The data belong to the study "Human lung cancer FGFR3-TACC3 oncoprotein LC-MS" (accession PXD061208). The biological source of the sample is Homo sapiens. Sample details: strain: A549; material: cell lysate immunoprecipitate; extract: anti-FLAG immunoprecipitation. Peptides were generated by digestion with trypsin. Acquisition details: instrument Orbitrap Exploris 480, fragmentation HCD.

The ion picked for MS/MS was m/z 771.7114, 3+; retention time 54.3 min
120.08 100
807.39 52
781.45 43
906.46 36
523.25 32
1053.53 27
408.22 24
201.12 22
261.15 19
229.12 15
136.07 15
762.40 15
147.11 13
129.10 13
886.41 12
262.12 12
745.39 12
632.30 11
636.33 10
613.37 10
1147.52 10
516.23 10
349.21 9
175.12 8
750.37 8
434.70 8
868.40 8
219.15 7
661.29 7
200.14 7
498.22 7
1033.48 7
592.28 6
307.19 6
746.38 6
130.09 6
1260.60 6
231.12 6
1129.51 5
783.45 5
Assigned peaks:
ion	m/z
y1 +K	147.11
y2 +N	261.15
y3 +F	408.22
y4 +N(+0.98)	523.25
y5 +L	636.33
y6 +N	750.37
y7 +G	807.39
y8 +V	906.46
y9 +F	1053.53
b2 +VE	229.12
b5 +GTE	516.23
b9	886.41
b10 +F	1033.48
b11 +N	1147.52
b12 +L	1260.60
y1-H2O	129.10
y1-NH3	130.09
b5-H2O	498.22
b9-H2O	868.40
b11-H2O	1129.51
a2	201.12
int. FN	262.12
int. PTTAFN	632.30
imm(F)	120.08
Proposed peptide: VEGTEPTTAFNLFVGNLN(+0.98)FNK (confidence 98%)
Modified residues: deamidation on N18; Monoisotopic mass: 2312.1325 Da; Error: -8.7 ppm; Backbone bonds with an ion: 14 of 20; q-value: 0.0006; Species: Homo sapiens; Precursor neutral mass: 2312.112 Da; Stretches of unproven order: V1-E2, G3-E5, P6-A9